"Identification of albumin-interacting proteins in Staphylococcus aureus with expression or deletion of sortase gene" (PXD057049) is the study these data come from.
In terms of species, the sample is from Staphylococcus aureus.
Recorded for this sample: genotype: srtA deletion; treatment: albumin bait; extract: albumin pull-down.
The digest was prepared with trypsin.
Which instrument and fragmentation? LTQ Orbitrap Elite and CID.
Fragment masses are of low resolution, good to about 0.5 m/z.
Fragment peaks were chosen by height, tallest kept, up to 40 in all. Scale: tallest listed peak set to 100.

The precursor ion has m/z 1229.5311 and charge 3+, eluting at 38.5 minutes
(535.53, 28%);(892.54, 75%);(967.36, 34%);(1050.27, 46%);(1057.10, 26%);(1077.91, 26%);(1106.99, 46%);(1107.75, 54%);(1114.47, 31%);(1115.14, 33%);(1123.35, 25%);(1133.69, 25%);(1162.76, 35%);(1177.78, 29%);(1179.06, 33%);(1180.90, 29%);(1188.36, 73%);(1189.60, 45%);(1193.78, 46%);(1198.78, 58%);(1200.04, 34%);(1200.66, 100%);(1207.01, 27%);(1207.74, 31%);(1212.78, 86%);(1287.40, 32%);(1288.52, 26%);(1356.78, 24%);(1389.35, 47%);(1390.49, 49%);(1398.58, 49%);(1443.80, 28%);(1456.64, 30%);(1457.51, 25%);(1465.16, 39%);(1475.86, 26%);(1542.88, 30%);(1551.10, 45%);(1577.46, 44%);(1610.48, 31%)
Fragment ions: [(892.54, "y8"), (1398.58, "b23++"), (1106.99, "y19++"), (1551.10, "y27++"), (1465.16, "y25++"), (967.36, "b8-H2O"), (1200.04, "y21++"), (1287.40, "y22++"), (1114.47, "b9"), (1456.64, "b12-H2O or y25-NH3++"), (535.53, "y5"), (1443.80, "y12")]
Call: EC[Carbamidomethyl]C[Carbamidomethyl]HGDLLEC[Propionamide]ADDRADLAKYIC[Carbamidomethyl]DNQDTISSK
Confidence in the match: weak
Measured neutral mass: 3685.571 Da